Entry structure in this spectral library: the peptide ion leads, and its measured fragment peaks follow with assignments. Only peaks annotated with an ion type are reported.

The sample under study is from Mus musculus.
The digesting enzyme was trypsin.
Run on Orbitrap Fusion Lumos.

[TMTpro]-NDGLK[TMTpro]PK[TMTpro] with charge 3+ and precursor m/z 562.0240
305.2139|88 <cleaved tag>,
419.2569|11 <b1>,
451.3193|100 <y1>,
534.2837|28 <b2>,
548.3719|100 <y2>,
591.3047|11 <b3>,
676.3937|14 <a4>,
704.3881|18 <b4>,
1150.7784|14 <y5>
Posterior probability: 99%

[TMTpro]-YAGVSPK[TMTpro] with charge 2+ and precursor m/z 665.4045
136.0754|22 <Imm-Y>,
305.2137|63 <cleaved tag>,
440.2817|25 <a1>,
451.3191|62 <y1>,
468.2766|49 <b1>,
539.3136|23 <b2>,
548.3715|100 <y2>,
596.3348|45 <b3>,
635.4034|36 <y3>,
667.4084|26 <a4>,
695.4030|35 <b4>,
754.4407|8 <a5>,
764.4251|7 <b5-H2O>,
782.4337|24 <b5>,
791.4931|9 <y5>,
862.5295|10 <y6>
Posterior probability: 99%

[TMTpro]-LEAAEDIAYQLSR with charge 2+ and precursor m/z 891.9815
136.0750|25 <Imm-Y>,
158.0916|7 <y1-NH3>,
175.1181|27 <y1>,
305.2133|26 <cleaved tag>,
363.1653|6 <internal-AYQ>,
390.3024|13 <a1>,
418.2971|22 <b1>,
503.2928|7 <y4>,
547.3397|14 <b2>,
618.3765|9 <b3>,
689.4134|10 <b4>,
737.3930|9 <y6>,
818.4570|7 <b5>,
850.4761|100 <y7>,
933.4825|32 <b6>,
965.5020|23 <y8>,
1094.5446|8 <y9>,
1165.5807|12 <y10>,
1236.6183|31 <y11>,
1347.6504|6 <y12-H2O>,
1365.6619|28 <y12>
Posterior probability: 99%

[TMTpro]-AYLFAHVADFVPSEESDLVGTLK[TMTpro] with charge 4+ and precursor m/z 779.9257
110.0709|16 <Imm-H>,
120.0804|14 <Imm-F>,
136.0753|8 <Imm-Y>,
185.0916|5 <internal-PS>,
296.1234|6 <internal-PSE-H2O>,
305.2138|15 <cleaved tag>,
314.1342|6 <internal-PSE>,
376.2508|4 <b1>,
443.1763|9 <internal-PSEE>,
451.3192|75 <y1>,
564.4032|20 <y2>,
645.2352|18 <internal-PSEESD>,
652.3978|8 <b3>,
665.4504|8 <y3>,
704.4612|9 <y4-H2O>,
722.4717|34 <y4>,
799.4662|12 <b4>,
821.5397|8 <y5>,
842.5096|4 <a5>,
870.5025|35 <b5>,
979.5656|12 <a6>,
1007.5616|49 <b6>,
1106.6304|36 <b7>,
1177.6678|16 <b8>,
1292.6938|100 <b9>,
1411.7668|36 <a10>,
1439.7620|67 <b10>,
1510.8348|17 <a11>,
1538.8295|57 <b11>,
2183.0537|16 <b17>
Posterior probability: 99%